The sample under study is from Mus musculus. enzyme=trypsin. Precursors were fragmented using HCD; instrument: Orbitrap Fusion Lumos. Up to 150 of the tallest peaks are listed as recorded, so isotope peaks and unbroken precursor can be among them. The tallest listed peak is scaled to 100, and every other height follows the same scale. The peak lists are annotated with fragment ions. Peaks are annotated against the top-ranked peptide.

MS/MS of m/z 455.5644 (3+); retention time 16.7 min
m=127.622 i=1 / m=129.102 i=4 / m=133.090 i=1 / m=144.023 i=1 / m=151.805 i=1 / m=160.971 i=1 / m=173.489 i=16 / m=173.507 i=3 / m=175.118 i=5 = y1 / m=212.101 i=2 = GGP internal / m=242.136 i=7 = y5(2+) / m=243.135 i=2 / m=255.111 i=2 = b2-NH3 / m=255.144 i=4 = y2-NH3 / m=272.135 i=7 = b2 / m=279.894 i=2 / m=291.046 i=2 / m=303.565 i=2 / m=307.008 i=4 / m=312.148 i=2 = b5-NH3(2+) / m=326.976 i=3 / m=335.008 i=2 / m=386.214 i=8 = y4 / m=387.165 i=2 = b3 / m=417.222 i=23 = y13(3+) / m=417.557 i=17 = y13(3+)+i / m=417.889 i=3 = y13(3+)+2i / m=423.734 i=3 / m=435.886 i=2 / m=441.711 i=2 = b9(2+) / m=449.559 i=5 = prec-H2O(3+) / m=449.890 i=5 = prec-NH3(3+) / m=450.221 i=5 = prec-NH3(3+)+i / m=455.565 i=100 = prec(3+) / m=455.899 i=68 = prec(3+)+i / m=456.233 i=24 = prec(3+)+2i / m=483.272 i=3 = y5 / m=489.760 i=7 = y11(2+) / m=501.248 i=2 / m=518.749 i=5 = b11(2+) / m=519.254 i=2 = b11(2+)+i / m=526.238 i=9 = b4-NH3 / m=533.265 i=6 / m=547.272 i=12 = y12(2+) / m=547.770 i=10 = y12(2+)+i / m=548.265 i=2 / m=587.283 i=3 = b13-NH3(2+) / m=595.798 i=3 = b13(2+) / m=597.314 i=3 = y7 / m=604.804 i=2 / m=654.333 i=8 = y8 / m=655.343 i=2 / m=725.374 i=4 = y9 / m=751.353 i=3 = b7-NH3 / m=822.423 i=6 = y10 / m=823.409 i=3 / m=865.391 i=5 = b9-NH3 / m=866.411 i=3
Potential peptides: {"DRDRPAGGGPGGPR": 0.99}
PTMs: none
Mass error: +0.6 ppm
Explained intensity: 84%
Protein: E3 ubiquitin-protein ligase ZNRF2 (Znrf2, Q71FD5)
Location: 123-136
Neutral mass: 1363.671 Da
Order not fixed by the main ion series: G12-P13